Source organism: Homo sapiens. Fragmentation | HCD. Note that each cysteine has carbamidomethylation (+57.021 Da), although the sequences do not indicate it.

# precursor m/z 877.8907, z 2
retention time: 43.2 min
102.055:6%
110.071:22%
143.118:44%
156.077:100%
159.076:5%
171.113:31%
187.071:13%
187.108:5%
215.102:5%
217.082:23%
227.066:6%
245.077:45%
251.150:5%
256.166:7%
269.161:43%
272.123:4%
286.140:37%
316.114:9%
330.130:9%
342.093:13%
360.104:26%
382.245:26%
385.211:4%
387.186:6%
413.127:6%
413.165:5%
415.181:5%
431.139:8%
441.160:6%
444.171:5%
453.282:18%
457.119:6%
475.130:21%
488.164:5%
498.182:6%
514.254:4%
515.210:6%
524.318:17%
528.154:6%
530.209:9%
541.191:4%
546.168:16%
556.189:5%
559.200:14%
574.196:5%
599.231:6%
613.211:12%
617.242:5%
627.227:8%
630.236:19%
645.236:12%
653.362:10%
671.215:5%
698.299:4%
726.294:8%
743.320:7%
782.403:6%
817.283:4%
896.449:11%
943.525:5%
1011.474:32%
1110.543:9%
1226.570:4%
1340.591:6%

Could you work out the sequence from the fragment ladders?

The 2+ precursor at m/z 877.8907 corresponds to a neutral mass of 1753.767 Da.

y ladder from the C-terminus, baseline water + proton = 19.018:
y1 156.077: +137.059 = H
y2 269.161: +113.084 = L/I
y3 382.245: +113.084 = L/I
y4 453.282: +71.037 = A
y5 524.318: +71.036 = A
y6 653.362: +129.044 = E
y7 782.403: +129.041 = E
y8 896.449: +114.046 = N
y9 1011.474: +115.025 = D
y10 1110.543: +99.069 = V
y12 1340.591: +230.048 = possibly D + D
Delta (MH+ - last y): 414.18 = a stretch that the mass alone does not identify

b ions read from the N-terminal end; the starting point is a proton (1.007):
b2 171.113: +170.106 = a gap, perhaps A + V, or G + L/I
b3 286.140: +115.027 = D
b4 415.181: +129.041 = E
b5 530.209: +115.028 = D
b6 645.236: +115.027 = D

These steps get as far as {170.106}DEDDVDNEEAALLH, leaving the gaps open. Each L may be isoleucine.

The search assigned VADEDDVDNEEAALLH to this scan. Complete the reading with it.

Gap 170.106 -> VA (170.106)
Total: 1753.764 Da calculated, 1753.767 Da from the precursor.

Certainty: almost certain
Identified fragments: 156.077: y1, 245.077: int. DE, 143.118: a2, 269.161: y2, 286.140: b3, 1011.474: y9, 171.113: b2, 360.104: int. DED, 382.245: y3, 217.082: int. DE-CO, 110.071: H immonium, 475.130: int. DEDD, 453.282: y4, 524.318: y5, 342.093: int. DED-H2O, 187.071: int. AD, 645.236: b6, 896.449: y8, 653.362: y6, 316.114: int. ADE, 530.209: b5, 330.130: int. DDV, 1110.543: y10, 726.294: b7-H2O, 431.139: int. ADED, 627.227: b6-H2O, 256.166: int. AAL, 1340.591: y12, 227.066: int. DE-H2O, 102.055: E immonium, 782.403: y7, 387.186: a4, 444.171: int. DVDN, 617.242: a6, 488.164: int. DNEE, 415.181: b4, 159.076: int. AD-CO, 215.102: int. DV, 251.150: y2-H2O, 187.108: int. DV-CO, 272.123: int. EAA, 385.211: int. EAAL